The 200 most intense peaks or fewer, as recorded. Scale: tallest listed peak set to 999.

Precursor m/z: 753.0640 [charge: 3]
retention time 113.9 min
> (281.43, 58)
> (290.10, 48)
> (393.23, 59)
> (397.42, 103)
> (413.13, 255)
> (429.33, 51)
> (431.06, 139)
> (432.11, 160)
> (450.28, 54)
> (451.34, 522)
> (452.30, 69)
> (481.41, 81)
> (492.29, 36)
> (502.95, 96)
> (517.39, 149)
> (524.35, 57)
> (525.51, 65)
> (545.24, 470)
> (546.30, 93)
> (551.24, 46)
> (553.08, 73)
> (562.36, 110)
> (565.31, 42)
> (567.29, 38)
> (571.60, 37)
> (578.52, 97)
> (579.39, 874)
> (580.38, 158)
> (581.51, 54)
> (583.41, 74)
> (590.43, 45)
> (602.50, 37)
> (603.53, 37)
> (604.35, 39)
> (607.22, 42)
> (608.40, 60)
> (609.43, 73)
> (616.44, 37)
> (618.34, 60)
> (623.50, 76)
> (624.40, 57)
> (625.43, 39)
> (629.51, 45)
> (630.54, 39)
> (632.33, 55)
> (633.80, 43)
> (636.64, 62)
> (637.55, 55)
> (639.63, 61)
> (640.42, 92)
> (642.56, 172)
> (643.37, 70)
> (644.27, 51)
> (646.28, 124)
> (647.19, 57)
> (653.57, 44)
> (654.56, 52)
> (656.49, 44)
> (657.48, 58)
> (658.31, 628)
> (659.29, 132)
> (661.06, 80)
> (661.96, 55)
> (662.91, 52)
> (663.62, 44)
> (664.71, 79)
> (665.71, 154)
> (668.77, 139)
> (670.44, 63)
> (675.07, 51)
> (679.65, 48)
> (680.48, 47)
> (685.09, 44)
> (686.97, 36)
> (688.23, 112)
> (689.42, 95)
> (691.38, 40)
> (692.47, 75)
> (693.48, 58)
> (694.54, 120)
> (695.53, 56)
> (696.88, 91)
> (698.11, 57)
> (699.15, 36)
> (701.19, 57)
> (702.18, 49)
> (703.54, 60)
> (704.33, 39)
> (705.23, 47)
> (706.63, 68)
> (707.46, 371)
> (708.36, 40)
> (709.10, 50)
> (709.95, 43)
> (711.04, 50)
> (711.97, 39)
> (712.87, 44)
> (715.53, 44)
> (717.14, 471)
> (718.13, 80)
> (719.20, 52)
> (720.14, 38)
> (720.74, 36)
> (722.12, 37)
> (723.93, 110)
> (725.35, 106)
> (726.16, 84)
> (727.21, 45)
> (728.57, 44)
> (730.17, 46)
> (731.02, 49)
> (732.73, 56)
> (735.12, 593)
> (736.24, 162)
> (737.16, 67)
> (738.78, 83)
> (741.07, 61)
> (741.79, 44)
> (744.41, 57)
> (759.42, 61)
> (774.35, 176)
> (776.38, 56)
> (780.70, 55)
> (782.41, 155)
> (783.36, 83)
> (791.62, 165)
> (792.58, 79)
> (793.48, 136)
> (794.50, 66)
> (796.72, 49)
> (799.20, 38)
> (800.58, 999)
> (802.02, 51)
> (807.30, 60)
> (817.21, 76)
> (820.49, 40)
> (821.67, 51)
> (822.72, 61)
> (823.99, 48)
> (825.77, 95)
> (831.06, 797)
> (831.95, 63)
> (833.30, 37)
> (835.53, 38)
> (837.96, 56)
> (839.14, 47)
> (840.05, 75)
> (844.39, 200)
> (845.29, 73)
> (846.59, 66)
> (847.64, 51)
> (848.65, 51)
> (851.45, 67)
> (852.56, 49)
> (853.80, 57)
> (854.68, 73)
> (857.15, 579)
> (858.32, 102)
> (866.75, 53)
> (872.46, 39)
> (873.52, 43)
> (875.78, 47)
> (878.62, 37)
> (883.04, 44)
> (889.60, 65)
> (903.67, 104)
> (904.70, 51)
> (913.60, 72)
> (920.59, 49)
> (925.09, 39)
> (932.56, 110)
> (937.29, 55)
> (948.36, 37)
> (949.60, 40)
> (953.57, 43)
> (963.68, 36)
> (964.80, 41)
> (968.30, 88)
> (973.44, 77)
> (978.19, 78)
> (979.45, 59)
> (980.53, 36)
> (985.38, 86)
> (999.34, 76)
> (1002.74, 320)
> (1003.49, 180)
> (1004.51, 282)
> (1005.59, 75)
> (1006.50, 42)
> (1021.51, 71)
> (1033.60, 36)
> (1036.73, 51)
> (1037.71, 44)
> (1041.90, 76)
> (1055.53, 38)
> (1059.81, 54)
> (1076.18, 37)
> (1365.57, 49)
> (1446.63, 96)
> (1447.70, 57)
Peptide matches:
* (ac)-MEELIWEQYTVTLQK(tmtpro) (0.99)
Elemental formula: C97[13C]7H162N20[15N]2O31S
Intensity explained: 37%
Observed mass: 2256.170 Da
Stretches of unproven order: M1-E3, Q8-T10
Labelled peaks:
y4^2+ 397.42
b3 432.11
y1 451.34
y1 13C 452.30
b4 545.24
b4 13C 546.30
y2-NH3 562.36
y2 579.39
y2 13C 580.38
b5 658.31
b5 13C 659.29
y3 692.47
y9^2+ 707.46
b11-H2O^2+ 723.93
b12-H2O^2+ 774.35
y10-H2O^2+ 791.62
y4 793.48
y4 13C 794.50
y10^2+ 800.58
b13-H2O^2+ 831.06
b6 844.39
b6 13C 845.29
y11^2+ 857.15
b7 973.44
b10 1365.57
b11-H2O 1446.63
b11-H2O 13C 1447.70

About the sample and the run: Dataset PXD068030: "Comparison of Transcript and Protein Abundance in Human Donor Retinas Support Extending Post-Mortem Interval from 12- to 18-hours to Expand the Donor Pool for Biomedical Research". Origin (species): Homo sapiens. Experimental condition: material: retina (macular punch inferior to fovea); mixed in multiplex: post-mortem interval 12 h and 18 h, 7 donors; fraction: high pH fraction 26% acetonitrile. Proteolysis was carried out with trypsin. The spectra come from Orbitrap Eclipse, and fragmentation was by CID. MS2 resolution: low (0.5 m/z tolerance).